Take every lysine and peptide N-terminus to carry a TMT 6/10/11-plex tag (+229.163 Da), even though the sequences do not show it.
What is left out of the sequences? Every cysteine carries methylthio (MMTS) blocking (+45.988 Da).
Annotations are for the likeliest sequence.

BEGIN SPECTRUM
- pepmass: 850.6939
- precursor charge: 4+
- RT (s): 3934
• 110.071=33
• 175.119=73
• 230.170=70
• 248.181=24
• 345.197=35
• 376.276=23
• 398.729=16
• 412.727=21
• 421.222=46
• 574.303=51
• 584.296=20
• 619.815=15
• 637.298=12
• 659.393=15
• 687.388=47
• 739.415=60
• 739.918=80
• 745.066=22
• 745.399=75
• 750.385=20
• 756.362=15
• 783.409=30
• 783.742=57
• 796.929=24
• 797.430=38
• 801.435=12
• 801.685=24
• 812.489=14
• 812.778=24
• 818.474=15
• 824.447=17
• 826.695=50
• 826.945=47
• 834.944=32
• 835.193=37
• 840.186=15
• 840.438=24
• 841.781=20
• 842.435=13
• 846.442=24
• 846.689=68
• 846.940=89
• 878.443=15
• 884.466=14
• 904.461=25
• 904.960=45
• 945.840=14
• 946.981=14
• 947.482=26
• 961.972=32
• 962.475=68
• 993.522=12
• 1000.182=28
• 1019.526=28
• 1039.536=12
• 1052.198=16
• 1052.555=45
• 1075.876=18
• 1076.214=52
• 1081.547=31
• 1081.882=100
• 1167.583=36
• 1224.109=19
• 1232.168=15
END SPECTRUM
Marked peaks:
175.119 y1+ +R
637.298 y5+
750.385 y6+ +L
878.443 y7+ +Q
739.415 y10++ +LKE
796.929 y11++ +D
946.981 y14++ +GQD
745.066 y17+++ +ALR
783.409 y18+++ +D
345.197 b1+ +D
574.303 b3+ +TQ
687.388 b4+ +L
824.447 b5+ +H
412.727 b5++
1052.555 b7+ +LD
1167.583 b8+ +D
584.296 b8++
619.815 b9++ +A
846.940 b13++
904.461 b14++ +D
961.972 b15++ +D
745.399 b11-H2O++
659.393 a4+
846.442 precursor-NH3++++
110.071 imm H
230.170 tag ion
739.918 y10++ isotope
783.742 y18+++ isotope
797.430 y11++ isotope
846.689 precursor-NH3++++ isotope
904.960 b14++ isotope
947.482 y14++ isotope
962.475 b15++ isotope
ID: DTQLHLDDALRGQDDLKEQLAM[+31.9898]VER
Confidence in the match: 0.85
Modifications: dioxidation on M22 | Formula: C137[13C]8H241N39[15N]2O50S | Share of listed intensity explained: 62% | Backbone bonds with an ion: 15 of 24 | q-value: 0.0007 | Protein's organism: Mus musculus | Observed mass: 3398.746 Da | Order not fixed by the main ion series: T2-Q3, L6-D7, L10-R11, G12-Q13, L16-E18, A21-E24

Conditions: The sample was sourced from Mus musculus. The sample was digested using trypsin. Instrument = Orbitrap Fusion Lumos.